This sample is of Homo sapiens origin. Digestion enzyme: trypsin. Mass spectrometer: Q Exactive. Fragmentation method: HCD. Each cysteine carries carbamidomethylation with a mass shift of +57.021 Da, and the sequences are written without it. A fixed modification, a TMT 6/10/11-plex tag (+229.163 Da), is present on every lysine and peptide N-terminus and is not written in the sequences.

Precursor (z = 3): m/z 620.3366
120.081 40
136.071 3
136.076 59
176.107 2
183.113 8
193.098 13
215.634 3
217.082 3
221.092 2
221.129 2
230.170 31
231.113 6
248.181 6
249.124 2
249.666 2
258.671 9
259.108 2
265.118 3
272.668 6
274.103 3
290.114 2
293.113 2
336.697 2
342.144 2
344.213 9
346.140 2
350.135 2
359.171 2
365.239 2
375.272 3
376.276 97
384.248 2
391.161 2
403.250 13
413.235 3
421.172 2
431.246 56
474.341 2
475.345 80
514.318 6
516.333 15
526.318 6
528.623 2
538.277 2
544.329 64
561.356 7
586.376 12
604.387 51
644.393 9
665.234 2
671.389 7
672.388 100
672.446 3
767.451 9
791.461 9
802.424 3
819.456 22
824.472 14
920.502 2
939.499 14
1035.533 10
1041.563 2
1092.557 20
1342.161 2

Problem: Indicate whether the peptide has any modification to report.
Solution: No modification to report.

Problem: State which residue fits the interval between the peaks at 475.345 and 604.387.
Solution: The residue matching the gap of 129.042 is glutamate (E), residue mass 129.043.

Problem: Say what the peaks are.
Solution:
m/z 376.276: y1
m/z 475.345: y2
m/z 604.387: y3
m/z 767.451: y4
m/z 824.472: y5
m/z 939.499: y6
m/z 344.213: b1
m/z 431.246: b2
m/z 544.329: b3
m/z 672.388: b4
m/z 819.456: b5
m/z 920.502: b6
m/z 1035.533: b7
m/z 1092.557: b8
m/z 586.376: y3-H2O
m/z 413.235: b2-H2O
m/z 526.318: b3-H2O
m/z 802.424: b5-NH3
m/z 403.250: a2
m/z 516.333: a3
m/z 644.393: a4
m/z 791.461: a5
m/z 193.098: int GY-CO
m/z 217.082: int TD
m/z 221.092: int GY
m/z 221.129: int FT-CO
m/z 231.113: int FT-H2O
m/z 249.124: int FT
m/z 265.118: int YE-CO
m/z 274.103: int TDG
m/z 293.113: int YE
m/z 350.135: int GYE
m/z 421.172: int FTDG
m/z 120.081: imm F
m/z 136.076: imm Y
m/z 230.170: cleaved tag

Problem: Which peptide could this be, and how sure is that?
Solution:
  NSIQFTDGYEVK - 99%